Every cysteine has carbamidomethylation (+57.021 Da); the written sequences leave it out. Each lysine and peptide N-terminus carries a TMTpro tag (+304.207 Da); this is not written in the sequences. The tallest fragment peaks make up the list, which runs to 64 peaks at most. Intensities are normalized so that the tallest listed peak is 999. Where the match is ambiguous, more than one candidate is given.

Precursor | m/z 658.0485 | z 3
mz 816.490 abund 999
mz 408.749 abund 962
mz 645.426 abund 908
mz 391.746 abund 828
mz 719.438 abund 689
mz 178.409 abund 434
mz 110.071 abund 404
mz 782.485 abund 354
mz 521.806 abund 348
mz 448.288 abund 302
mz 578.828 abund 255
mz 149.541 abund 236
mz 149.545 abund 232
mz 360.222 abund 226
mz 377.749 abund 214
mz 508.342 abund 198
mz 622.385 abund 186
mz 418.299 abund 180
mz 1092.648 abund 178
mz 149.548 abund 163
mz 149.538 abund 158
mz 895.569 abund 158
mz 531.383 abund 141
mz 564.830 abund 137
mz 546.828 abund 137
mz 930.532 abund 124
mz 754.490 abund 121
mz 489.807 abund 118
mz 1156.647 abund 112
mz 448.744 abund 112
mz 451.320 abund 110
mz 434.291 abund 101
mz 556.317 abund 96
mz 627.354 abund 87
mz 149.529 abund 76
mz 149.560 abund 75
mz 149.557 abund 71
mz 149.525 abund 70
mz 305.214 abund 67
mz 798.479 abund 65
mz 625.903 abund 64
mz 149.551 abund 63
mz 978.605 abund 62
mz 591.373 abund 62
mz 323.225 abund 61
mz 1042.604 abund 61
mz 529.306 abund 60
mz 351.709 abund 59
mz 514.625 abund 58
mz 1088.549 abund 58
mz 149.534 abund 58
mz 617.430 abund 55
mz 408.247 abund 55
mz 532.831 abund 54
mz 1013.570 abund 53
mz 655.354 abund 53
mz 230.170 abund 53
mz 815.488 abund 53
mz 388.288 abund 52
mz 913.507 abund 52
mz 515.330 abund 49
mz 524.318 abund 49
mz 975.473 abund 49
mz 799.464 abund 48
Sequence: ILNHLM(+15.99)NPPNGK [almost certain, 99%]
Mass error: +0.8 ppm
Share of listed intensity explained: 72%
Bond coverage: 11 of 11
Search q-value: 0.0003
Protein: UTP--glucose-1-phosphate uridylyltransferase (UGP2, Q16851)
Organism: Homo sapiens
Residues whose order the peaks leave open: none
Assignments:
* 110.071 = immonium H
* 305.214 = tag ion
* 351.709 = y4-NH3^2
* 360.222 = y4^2
* 391.746 = b4^2
* 408.749 = y5^2
* 418.299 = b1
* 434.291 = y1-NH3
* 448.288 = b5^2
* 451.320 = y1
* 508.342 = y2
* 521.806 = b6^2
* 531.383 = b2
* 578.828 = b7^2
* 617.430 = a3
* 622.385 = y3
* 627.354 = b8^2
* 645.426 = b3
* 719.438 = y4
* 754.490 = a4
* 782.485 = b4
* 799.464 = y5-NH3
* 816.490 = y5
* 895.569 = b5
* 913.507 = y6-NH3
* 930.532 = y6
* 978.605 = b6-CH4SO
* 1013.570 = y7-CH4SO
* 1042.604 = b6
* 1092.648 = b7-CH4SO
* 1156.647 = b7

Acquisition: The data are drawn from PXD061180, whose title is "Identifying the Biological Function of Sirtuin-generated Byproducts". The analysed material came from Homo sapiens. Conditions of this sample: strain: HCT116; material: cell lysate; extract: soluble fraction after 48-58 °C heat gradient; multiplexed treatments: water control, O-acetyl-ADP-ribose, ADP-ribose, nicotinamide, NAD, AMP (1 mM each). enzyme=trypsin. The instrument in this experiment was Orbitrap Fusion Lumos; ions were fragmented by HCD.